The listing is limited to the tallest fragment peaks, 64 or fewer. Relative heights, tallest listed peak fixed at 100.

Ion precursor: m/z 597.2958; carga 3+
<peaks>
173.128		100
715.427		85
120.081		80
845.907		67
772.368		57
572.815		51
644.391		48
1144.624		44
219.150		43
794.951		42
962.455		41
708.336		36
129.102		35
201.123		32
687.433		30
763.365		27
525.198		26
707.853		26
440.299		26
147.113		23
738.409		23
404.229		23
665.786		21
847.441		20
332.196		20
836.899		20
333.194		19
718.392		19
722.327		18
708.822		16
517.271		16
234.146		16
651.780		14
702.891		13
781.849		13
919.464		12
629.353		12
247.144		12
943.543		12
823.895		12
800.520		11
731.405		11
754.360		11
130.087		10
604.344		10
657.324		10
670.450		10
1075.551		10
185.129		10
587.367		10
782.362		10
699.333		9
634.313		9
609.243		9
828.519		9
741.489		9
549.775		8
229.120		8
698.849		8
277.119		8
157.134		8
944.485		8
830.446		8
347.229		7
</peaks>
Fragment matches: 120.08 immonium F; 845.91 y15^2+; 772.37 y14^2+; 219.15 a2; 129.10 y1-H2O; 763.37 y14-H2O^2+; 707.85 y13^2+; 147.11 y1; 836.90 y15-H2O^2+; 234.15 y2; 247.14 b2; 130.09 y1-NH3; 670.45 y6; 699.33 y13-NH3^2+; 634.31 y12^2+; 741.49 y7; 698.85 y13-H2O^2+; 347.23 y3
Best candidate: VFEFTNTGDAPLIISK, carrying a calcium ion in place of two protons (+37.947 Da) at an undetermined site
Confidence in the match: 0.90
From protein: DUF1573 domain-containing protein (Celly_0580, F0RAM2); Residues: 48-63; Species: Cellulophaga lytica

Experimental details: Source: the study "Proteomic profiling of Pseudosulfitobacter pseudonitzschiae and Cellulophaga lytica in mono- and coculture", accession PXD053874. The study covers Cellulophaga lytica and Pseudosulfitobacter pseudonitzschiae. Sample conditions: material: cells from agar colonies; medium: RMAR agar (1.2% agar). Protein digestion was performed with trypsin. Precursors were fragmented using HCD; instrument: Orbitrap Exploris 480.